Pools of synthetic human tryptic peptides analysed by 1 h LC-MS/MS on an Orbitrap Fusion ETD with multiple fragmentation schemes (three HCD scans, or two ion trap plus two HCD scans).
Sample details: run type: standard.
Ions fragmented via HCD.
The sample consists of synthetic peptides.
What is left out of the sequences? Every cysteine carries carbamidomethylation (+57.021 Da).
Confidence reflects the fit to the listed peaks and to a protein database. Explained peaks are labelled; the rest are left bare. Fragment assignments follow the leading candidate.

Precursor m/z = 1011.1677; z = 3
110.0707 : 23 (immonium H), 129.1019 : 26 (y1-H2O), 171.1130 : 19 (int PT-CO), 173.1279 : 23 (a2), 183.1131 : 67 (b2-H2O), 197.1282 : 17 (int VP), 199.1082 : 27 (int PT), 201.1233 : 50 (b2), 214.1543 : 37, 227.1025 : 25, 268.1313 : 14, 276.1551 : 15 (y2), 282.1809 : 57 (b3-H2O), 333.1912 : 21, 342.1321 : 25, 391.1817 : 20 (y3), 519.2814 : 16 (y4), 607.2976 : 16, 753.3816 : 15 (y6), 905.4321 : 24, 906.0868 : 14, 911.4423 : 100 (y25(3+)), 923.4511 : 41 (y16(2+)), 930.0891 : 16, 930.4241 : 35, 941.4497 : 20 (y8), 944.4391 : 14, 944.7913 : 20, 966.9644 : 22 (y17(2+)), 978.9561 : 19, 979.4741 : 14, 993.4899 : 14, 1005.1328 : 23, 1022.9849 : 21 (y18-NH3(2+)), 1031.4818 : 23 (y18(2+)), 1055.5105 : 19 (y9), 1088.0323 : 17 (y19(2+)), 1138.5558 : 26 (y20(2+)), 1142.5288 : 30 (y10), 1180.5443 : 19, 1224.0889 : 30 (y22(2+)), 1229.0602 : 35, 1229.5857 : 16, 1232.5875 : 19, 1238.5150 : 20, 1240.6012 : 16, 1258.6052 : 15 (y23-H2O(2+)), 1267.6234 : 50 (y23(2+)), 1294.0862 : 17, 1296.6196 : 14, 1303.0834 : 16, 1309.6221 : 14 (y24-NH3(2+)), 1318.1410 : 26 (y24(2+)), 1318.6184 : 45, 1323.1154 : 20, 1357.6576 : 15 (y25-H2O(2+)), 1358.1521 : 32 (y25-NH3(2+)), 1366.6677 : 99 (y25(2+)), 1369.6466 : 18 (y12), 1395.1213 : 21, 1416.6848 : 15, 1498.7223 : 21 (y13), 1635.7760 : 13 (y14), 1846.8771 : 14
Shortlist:
#1 VTVPTSGNTIESPLHENISNSTSFKDEK	99%
Elemental formula: C129H207N35O49 | Monoisotopic mass: 3030.4782 Da | Share of listed intensity explained: 63% | Precursor neutral mass: 3030.481 Da | Order not shown by the fragments: V1-T2, G7-N8, P13-L14, N17-I18, S21-T22, S23-F24, E27-K28